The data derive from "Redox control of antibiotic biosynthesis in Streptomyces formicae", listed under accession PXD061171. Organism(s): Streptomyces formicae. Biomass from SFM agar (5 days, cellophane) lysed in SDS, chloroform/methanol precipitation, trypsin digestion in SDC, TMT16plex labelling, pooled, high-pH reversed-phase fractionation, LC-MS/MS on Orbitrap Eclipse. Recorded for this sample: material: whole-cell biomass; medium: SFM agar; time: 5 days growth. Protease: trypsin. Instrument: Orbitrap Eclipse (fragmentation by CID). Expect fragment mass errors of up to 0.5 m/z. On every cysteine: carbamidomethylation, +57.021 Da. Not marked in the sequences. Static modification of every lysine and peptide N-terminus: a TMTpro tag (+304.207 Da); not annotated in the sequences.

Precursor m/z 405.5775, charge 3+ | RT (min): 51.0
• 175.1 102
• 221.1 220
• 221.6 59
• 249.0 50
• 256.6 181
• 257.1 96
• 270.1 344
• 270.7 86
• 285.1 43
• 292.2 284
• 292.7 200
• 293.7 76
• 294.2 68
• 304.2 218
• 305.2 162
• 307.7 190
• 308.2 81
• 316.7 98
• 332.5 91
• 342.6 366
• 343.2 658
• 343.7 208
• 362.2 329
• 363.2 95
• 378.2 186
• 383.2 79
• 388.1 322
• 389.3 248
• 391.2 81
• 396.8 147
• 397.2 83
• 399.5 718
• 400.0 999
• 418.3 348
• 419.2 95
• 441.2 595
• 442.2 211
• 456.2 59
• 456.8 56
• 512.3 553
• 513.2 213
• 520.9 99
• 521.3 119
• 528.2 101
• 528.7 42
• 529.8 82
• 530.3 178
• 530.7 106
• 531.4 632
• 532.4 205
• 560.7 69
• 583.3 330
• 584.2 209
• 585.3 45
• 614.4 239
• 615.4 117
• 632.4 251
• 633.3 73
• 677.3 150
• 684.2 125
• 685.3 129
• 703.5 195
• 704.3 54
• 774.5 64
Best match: LLTAAHER
Confidence: 99%
Modifications: only the fixed ones
Elemental formula: C47[13C]7H92N14[15N]2O15
Calculated mass: 1213.7104 Da
Bonds covered: 7 of 7
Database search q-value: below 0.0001
From protein: Alpha-glucosidase/glycosyl hydrolase (KY5_0699, A0A291Q2K4)
Location: 88-95
Measured neutral mass: 1213.711 Da
Residues whose order the peaks leave open: none
Explained peaks:
mz,ion
175.1,y1
304.2,y2
441.2,y3
221.1,y3++
512.3,y4
256.6,y4++
583.3,y5
292.2,y5++
684.2,y6
342.6,y6++
418.3,b1
531.4,b2
632.4,b3
703.5,b4
774.5,b5
388.1,b5++
456.2,b6++
520.9,b7++
614.4,b3-H2O
419.2,b1 isotope
442.2,y3 isotope
513.2,y4 isotope
532.4,b2 isotope
615.4,b3-H2O isotope
633.3,b3 isotope
704.3,b4 isotope